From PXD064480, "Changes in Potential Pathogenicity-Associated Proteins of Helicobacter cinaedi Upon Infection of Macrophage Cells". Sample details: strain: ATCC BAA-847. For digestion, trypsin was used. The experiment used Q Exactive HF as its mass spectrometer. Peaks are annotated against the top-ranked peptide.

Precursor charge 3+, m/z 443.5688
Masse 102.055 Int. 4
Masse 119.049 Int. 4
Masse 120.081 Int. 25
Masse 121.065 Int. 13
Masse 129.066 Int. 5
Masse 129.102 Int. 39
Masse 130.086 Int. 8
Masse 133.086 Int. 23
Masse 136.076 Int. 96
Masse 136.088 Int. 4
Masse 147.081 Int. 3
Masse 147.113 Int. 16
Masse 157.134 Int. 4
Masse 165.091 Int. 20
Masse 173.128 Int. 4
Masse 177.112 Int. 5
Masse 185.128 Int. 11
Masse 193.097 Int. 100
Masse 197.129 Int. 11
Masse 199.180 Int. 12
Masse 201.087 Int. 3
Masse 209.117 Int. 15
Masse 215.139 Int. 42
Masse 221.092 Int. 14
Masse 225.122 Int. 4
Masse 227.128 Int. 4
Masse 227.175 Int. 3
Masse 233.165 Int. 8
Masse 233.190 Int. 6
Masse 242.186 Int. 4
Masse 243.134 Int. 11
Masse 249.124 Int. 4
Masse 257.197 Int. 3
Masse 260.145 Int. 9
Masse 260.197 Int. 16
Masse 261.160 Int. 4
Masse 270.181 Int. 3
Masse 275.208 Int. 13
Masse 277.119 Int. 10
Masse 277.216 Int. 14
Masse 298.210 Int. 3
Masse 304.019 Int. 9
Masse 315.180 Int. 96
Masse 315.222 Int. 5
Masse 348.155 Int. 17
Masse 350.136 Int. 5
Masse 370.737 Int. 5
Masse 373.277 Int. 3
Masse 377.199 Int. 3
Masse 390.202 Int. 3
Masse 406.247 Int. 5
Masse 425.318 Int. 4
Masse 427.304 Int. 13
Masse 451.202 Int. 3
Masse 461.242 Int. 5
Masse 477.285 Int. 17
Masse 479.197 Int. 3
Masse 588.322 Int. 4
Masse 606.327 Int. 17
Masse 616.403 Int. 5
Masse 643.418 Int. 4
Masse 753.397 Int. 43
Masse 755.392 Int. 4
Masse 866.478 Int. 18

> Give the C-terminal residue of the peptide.
K, that is, lysine.

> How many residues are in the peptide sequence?
Residues: 11.

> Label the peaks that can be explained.
102.055 -> Imm-E; 120.081 -> Imm-F; 129.102 -> y1-H2O; 130.086 -> y1-NH3; 136.076 -> Imm-Y; 147.113 -> y1; 193.097 -> a2; 199.180 -> internal II-CO; 201.087 -> internal EA; 215.139 -> internal EI-CO; 221.092 -> b2; 225.122 -> internal EI-H2O; 227.175 -> internal II; 233.165 -> internal IF-CO; 243.134 -> internal EI; 249.124 -> internal FE-CO; 257.197 -> y2-H2O; 261.160 -> internal IF; 275.208 -> y2; 277.119 -> internal FE; 348.155 -> internal FEA; 350.136 -> b3; 377.199 -> y6++; 390.202 -> internal IFE; 406.247 -> y3; 461.242 -> internal IFEA; 477.285 -> y4; 479.197 -> internal FEAM; 588.322 -> y5-H2O; 606.327 -> y5; 753.397 -> y6; 866.478 -> y7

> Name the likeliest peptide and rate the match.
GYEIIFEAMKK
Confidence: very high, 99%

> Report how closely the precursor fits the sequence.
Calculated m/z: 443.5688; error: 0.0 ppm.

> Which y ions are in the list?
y1, y2, y3, y4, y5, y6 and y7.